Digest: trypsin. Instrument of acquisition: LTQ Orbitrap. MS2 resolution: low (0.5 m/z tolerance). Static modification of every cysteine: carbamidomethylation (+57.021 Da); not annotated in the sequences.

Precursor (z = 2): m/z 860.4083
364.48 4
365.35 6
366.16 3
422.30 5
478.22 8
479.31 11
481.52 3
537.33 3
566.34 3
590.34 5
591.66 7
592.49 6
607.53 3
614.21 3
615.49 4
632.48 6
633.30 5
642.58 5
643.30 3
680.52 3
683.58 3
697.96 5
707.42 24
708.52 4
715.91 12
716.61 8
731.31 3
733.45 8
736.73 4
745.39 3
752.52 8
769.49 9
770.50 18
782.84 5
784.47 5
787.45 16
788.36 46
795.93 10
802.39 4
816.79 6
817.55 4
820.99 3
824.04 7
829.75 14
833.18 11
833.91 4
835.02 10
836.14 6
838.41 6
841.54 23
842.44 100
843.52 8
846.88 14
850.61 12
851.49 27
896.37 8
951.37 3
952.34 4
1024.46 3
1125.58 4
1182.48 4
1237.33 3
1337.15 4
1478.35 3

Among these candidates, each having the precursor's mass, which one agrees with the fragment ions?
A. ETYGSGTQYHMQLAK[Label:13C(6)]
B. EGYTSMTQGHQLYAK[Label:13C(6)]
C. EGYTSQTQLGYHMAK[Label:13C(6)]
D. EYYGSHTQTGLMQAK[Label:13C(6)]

Choice A, ETYGSGTQYHMQLAK[Label:13C(6)].

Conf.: 99%
Assignments:
733.45: y(6)
745.39: y(13)^2
795.93: y(14)^2
851.49: precursor-H2O^2
896.37: y(7)
1024.46: y(8)
1125.58: y(9)
1182.48: y(10)
1237.33: b(11)-H2O